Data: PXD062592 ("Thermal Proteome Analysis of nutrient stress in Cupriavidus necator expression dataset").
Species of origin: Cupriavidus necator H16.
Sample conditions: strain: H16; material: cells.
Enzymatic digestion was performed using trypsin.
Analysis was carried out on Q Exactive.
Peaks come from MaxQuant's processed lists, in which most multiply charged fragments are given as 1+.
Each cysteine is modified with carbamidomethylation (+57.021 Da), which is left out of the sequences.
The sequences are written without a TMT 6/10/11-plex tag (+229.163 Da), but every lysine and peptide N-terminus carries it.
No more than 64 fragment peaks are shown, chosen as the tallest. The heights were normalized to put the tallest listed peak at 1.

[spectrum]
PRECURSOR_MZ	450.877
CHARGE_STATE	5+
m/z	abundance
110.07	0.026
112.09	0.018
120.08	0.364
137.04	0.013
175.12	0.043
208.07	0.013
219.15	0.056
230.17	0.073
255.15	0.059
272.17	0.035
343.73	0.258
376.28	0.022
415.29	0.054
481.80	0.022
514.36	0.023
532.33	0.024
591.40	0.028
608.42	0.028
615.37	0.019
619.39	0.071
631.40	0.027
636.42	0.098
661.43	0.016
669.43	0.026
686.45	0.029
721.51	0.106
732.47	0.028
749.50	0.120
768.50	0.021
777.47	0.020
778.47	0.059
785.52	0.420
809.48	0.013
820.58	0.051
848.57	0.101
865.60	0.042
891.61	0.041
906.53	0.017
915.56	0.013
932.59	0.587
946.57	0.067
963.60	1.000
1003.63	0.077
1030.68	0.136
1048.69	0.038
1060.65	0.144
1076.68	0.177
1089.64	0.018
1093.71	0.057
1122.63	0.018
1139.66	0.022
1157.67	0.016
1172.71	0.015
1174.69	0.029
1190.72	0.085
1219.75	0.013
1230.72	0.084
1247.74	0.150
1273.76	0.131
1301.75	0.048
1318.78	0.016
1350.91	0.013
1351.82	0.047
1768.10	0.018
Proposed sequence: RLHLVDLNGAFVGKPR
Probability: 0.99
Theoretical neutral mass: 2249.3526 Da
Cleavages seen: 12 of 15
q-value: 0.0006
Protein match: 1-(5-phosphoribosyl)-5-[(5-phosphoribosylamino)methylideneamino] imidazole-4-carboxamide isomerase (hisA, Q0K692)
Taxon: Cupriavidus necator
Observed mass: 2249.349 Da
Order taken from the database: R1-H3, G13-K14
Fragment matches: 175.12 y1, 272.17 y2, 686.45 y4, 343.73 y4 2+, 785.52 y5, 932.59 y6, 1003.63 y7, 1060.65 y8, 1174.69 y9, 636.42 b3, 749.50 b4, 848.57 b5, 963.60 b6, 1076.68 b7, 1190.72 b8, 1247.74 b9, 1318.78 b10, 255.15 y2-NH3, 669.43 y4-NH3, 768.50 y5-NH3, 915.56 y6-NH3, 1157.67 y9-NH3, 619.39 b3-NH3, 732.47 b4-NH3, 946.57 b6-NH3, 1172.71 b8-H2O, 1230.72 b9-NH3, 615.37 b9-H2O 2+, 1301.75 b10-NH3, 608.42 a3, 721.51 a4, 820.58 a5, 1048.69 a7, 1219.75 a9, 415.29 internal GK, 514.36 internal VGK, 661.43 internal FVGK, 110.07 Imm-H, 112.09 Imm-R-NH3, 120.08 Imm-F, 230.17 whole tag